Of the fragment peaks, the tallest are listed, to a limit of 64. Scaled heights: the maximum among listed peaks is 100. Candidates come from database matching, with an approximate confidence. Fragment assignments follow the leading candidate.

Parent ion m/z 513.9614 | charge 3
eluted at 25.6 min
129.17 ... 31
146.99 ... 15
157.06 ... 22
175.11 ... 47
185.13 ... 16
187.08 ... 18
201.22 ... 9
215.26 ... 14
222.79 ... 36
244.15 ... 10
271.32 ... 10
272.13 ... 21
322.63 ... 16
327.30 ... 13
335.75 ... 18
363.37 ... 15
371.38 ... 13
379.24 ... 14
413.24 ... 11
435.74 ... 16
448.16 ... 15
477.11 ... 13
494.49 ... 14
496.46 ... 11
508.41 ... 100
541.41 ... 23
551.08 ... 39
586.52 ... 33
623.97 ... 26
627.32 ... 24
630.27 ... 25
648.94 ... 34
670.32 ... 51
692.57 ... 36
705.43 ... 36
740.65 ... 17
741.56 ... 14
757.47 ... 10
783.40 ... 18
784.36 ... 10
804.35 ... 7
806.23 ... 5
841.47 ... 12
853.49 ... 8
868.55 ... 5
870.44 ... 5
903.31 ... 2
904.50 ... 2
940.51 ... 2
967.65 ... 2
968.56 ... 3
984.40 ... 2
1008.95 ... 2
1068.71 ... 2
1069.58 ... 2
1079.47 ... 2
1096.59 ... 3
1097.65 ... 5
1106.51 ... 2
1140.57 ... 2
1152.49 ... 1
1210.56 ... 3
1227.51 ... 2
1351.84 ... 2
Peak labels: y1 (175.11); y3^2 (222.79); y5^2 (322.63); y6 (757.47); y6^2 (379.24); y7 (870.44); y7^2 (435.74); y11^2 (692.57); b3 (413.24); b4 (541.41); b4^2 (271.32); b5 (670.32); b5^2 (335.75); b6 (783.40); b8 (967.65); b9 (1096.59); y1-18 (157.06); y5-17 (627.32); y7-17 (853.49); b9-17 (1079.47); a1 (129.17); b6 iso1 (784.36)
Interpretation: RQQQELIAELRR (prob. 0.99)
Matched intensity: 42% | Bonds covered: 9 of 11 | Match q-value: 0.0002 | From protein: Formin-like protein 2 (Fmnl2, A2APV2) | Protein's organism: Mus musculus | Precursor neutral mass: 1538.862 Da | Stretches of unproven order: L10-R11

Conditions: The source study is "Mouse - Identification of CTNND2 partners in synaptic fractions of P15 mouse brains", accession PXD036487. Organism(s): Mus musculus. Sample details: strain: Swiss; material: brain synaptic membrane fraction; time: postnatal day 15. Protein digestion was performed with trypsin. Spectra were recorded on Orbitrap Fusion using HCD fragmentation. The fragment scans are low resolution (about ±0.5 m/z).